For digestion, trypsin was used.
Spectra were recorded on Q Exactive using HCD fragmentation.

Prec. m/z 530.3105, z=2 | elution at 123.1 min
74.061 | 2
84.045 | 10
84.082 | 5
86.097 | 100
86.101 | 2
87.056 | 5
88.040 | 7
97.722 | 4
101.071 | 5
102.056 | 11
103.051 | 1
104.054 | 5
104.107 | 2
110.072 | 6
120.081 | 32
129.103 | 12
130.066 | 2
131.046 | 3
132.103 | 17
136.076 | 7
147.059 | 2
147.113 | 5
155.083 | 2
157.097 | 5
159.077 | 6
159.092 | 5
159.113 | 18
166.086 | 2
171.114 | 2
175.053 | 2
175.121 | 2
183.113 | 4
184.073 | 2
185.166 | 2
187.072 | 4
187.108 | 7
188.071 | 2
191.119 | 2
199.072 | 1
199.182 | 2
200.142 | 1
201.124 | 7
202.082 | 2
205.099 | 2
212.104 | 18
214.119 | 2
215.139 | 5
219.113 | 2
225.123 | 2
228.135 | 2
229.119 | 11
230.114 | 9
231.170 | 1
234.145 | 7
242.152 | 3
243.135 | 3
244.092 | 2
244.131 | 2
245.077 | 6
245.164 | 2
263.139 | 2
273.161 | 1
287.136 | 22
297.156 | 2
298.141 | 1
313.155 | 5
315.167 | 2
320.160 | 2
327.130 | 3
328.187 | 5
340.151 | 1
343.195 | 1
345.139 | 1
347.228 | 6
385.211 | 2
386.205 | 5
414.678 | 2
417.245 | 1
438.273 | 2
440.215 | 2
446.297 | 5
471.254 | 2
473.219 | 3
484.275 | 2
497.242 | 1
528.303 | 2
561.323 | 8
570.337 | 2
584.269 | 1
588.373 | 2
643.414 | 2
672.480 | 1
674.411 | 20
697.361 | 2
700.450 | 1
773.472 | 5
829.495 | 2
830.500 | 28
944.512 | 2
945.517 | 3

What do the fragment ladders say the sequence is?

Precursor (2+) at m/z 530.3105: neutral mass 1058.606 Da.

The y ladder begins at 19.018 (water plus a proton) and is read from the C-terminus:
y1 147.113: +128.095 = K
y2 234.145: +87.032 = S
y3 347.228: +113.083 = L/I
y4 446.297: +99.069 = V
y5 561.323: +115.026 = D
y6 674.411: +113.088 = L/I
y7 773.472: +99.061 = V
y8 830.500: +57.028 = G
From the final y ion to the full peptide (MH+): 229.11 = tentatively Q + T, order unknown

b ions in order from the N-terminus, measured from a proton (1.007):
b1 131.046: +130.039 = S with the terminal +43.01
b2 230.114: +99.068 = V
b3 287.136: +57.022 = G
b4 386.205: +99.069 = V

(carb)-SVGVLDVLSK matches; calculated mass 1058.597 Da. Telling L from I takes more than these masses.

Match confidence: highly likely
Annotated peaks: K-NH3 immonium 84.082; L/I immonium 86.097; D immonium 88.040; a1 103.051; y1-H2O 129.103; b1 131.046; y1 147.113; internal VG 157.097; internal LS-H2O 183.113; internal LS 201.124; b2-H2O 212.104; internal LD 229.119; b2 230.114; y2 234.145; b3 287.136; internal VLD 328.187; y3 347.228; internal GVLD 385.211; b4 386.205; y4 446.297; y5 561.323; y6 674.411; y7 773.472; y8 830.500